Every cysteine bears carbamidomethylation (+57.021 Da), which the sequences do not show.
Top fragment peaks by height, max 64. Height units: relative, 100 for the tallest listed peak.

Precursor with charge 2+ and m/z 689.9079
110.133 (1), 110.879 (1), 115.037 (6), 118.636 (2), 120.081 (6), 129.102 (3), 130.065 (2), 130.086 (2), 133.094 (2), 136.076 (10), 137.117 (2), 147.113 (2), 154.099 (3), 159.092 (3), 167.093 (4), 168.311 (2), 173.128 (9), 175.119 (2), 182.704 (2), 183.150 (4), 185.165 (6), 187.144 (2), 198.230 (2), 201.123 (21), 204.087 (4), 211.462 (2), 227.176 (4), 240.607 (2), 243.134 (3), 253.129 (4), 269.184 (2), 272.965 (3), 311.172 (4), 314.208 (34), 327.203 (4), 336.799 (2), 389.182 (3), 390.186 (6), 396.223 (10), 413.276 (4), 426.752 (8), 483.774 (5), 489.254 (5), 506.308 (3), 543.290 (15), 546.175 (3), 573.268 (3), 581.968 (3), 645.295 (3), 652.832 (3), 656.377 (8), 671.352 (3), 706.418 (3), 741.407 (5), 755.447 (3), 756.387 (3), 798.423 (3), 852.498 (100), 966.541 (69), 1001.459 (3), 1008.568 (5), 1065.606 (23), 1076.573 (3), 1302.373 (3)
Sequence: SLLVNPVLFPNR[Label:13C(6)15N(4)] (confident)
Precursor mass error: +0.3 ppm
Intensity explained: 69%
Backbone bonds with an ion: 8 of 11
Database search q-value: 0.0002
Protein's organism: Homo sapiens
Interpreted peaks:
m/z 396.223: y3
m/z 543.290: y4
m/z 656.377: y5
m/z 755.447: y6
m/z 852.498: y7
m/z 426.752: y7 2+
m/z 966.541: y8
m/z 483.774: y8 2+
m/z 1065.606: y9
m/z 201.123: b2
m/z 314.208: b3
m/z 413.276: b4
m/z 706.418: b7-NH3
m/z 173.128: a2
m/z 227.176: LL internal
m/z 311.172: VNP internal
m/z 327.203: LVN internal
m/z 120.081: immonium F

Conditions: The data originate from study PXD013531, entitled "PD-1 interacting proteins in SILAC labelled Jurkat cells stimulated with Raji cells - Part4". Sampled organism(s): Homo sapiens. Recorded for this sample: strain: Jurkat T cells with heavy-labelled Raji B cells; material: PD-1-OST affinity-purified complexes from cell lysate; extract: Strep-Tactin affinity purification. Digested with trypsin. MS/MS acquired on Orbitrap Fusion Lumos. Peaks come from MaxQuant's processed lists, in which most multiply charged fragments are given as 1+.